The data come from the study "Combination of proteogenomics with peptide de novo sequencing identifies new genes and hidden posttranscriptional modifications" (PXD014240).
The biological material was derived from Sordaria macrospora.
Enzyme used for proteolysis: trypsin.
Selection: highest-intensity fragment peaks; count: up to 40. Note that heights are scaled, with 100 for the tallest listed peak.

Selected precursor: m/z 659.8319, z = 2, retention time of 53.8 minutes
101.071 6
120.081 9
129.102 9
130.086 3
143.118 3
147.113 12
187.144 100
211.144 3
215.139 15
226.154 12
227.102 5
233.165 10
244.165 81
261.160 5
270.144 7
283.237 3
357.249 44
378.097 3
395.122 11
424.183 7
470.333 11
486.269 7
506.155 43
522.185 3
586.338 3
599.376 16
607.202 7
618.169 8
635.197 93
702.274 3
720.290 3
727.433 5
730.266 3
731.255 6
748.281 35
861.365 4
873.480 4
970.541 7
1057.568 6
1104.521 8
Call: TIPEC(+47.98)QELLPK [highly likely, 85%] / none of these [less likely, 15%]
Modified residues: trioxidation on C5
Precursor mass error: +0.5 ppm
Bond coverage: 7 of 10
Species: Sordaria macrospora
Precursor neutral mass: 1317.649 Da
Peak identities:
a2: 187.144
PEC(+47.98)QE internal: 635.197
y2: 244.165
y3: 357.249
PEC(+47.98)Q internal: 506.155
PEC(+47.98)QEL internal: 748.281
y5: 599.376
b2: 215.139
y1: 147.113
y2-H2O: 226.154
y4: 470.333
y1-H2O: 129.102
y9: 1104.521
immonium Q: 101.071
y6: 727.433
PE internal: 227.102
y1-NH3: 130.086
b6-H2O: 702.274
PEC(+47.98) internal: 378.097
IP internal: 211.144
C(+47.98)QEL internal: 522.185
b6: 720.290